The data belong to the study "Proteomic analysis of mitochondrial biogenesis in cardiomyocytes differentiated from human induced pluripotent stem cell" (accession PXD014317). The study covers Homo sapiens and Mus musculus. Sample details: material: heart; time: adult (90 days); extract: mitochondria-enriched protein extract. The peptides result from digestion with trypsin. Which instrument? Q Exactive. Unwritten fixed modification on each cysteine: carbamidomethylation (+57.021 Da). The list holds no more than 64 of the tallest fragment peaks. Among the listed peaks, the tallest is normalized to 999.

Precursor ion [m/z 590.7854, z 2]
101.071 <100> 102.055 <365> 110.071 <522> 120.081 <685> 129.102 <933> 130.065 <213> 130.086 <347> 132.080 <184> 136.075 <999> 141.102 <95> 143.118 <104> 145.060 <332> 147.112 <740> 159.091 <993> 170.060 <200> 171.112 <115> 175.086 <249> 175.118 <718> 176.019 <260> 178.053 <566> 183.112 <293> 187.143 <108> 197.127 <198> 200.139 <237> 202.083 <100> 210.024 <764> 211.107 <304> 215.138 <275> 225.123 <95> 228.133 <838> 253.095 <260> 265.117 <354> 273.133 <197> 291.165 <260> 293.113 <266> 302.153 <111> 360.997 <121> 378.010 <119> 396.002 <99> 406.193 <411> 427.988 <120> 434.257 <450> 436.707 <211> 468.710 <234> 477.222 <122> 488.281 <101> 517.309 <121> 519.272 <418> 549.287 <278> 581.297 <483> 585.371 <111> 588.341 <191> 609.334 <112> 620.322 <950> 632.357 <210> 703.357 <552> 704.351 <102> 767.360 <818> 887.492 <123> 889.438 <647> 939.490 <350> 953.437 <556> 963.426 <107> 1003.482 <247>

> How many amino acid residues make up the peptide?
The peptide has 10 residues.

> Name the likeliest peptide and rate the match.
INWM[Oxidation]ADSSLK
Conf.: 99%

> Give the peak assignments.
y1-18 at 129.102 | y1-17 at 130.086 | y1 at 147.112 | imm(W) at 159.091 | a2 at 200.139 | b2-17 at 211.107 | b2 at 228.133 | y6-17^2+ at 302.153 | y4 at 434.257 | y8-17^2+ at 468.710 | y8^2+ at 477.222 | y5 at 549.287 | y6 at 620.322 | y7-64 at 703.357 | y7 at 767.360 | y8-64 at 889.438 | y8 at 953.437 | y9-64 at 1003.482

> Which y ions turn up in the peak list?
y1, y4, y5, y6, y7 and y8.

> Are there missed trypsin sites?
No missed sites.

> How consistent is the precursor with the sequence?
m/z calculated: 590.7870. Resulting error: -2.7 ppm.